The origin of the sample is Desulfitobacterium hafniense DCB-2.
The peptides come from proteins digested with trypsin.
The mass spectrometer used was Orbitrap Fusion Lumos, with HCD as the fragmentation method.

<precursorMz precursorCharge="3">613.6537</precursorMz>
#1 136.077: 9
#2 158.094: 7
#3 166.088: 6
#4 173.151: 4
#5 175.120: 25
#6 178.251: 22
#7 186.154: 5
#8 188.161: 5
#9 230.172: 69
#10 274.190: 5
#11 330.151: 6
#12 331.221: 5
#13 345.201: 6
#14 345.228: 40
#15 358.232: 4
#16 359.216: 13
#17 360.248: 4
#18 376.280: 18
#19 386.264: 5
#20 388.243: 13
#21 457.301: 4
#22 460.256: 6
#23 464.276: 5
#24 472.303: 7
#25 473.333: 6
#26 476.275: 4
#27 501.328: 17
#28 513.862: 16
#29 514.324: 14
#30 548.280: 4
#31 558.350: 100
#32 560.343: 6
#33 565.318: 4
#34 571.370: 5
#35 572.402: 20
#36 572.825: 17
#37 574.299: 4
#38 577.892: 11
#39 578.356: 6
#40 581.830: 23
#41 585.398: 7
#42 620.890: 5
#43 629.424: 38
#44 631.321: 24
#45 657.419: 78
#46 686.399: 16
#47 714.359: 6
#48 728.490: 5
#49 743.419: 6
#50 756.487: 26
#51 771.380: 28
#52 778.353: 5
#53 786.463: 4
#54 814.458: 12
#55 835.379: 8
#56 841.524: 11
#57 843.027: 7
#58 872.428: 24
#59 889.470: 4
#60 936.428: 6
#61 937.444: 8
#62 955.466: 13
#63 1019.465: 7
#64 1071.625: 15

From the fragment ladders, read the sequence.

At charge 3+, a precursor m/z of 613.6537 gives a neutral mass of 1837.939 Da.

y series, read from the C-terminus, starting from water plus a proton (19.018):
y1 175.120: +156.102 = R
y3 345.228: +170.108 = a mass that would fit A + V, or G + L/I
y4 460.256: +115.028 = D
y5 574.299: +114.043 = N
y6 631.321: +57.022 = G
y7 778.353: +147.032 = M(+15.99)
y8 835.379: +57.026 = G
y9 936.428: +101.049 = T
From the final y ion to the whole peptide (MH+): 902.52 = unidentified residues

Reading from the N-terminal end, the b series starts at a proton (1.007):
b2 388.243: +387.236 = a mass that would fit A + S, or G + T, after taking off the terminal +229.16
b3 501.328: +113.085 = L/I
b4 558.350: +57.022 = G
b5 657.419: +99.069 = V
b6 756.487: +99.068 = V

Given the precursor mass, the b ion at 756.487 and the y ion at 936.428 break bonds that are 147.04 apart: M(+15.99)

Putting the steps together: (387.236 Da)LGVVM(ox)TGM(ox)GND(170.108 Da)R. This is not a full sequence. Any L could be I.

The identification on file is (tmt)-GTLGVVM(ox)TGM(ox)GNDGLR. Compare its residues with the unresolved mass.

387.236: (tmt)-GT, 387.232 by calculation
170.108: GL, 170.106 by calculation
Whole peptide: calculated 1837.923 Da, measured 1837.939.

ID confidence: 99%
Annotation: 558.350 is b(4), 657.419 is b(5), 230.172 is cleaved tag, 345.228 is y(3), 629.424 is a(5), 771.380 is y(8)-CH4SO, 756.487 is b(6), 175.120 is y(1), 631.321 is y(6), 872.428 is y(9)-CH4SO, 501.328 is b(3), 388.243 is b(2), 835.379 is y(8), 1019.465 is y(10)-CH4SO, 158.094 is y(1)-NH3, 473.333 is a(3), 936.428 is y(9), 714.359 is y(7)-CH4SO, 460.256 is y(4), 778.353 is y(7), 728.490 is a(6), 360.248 is a(2), 574.299 is y(5)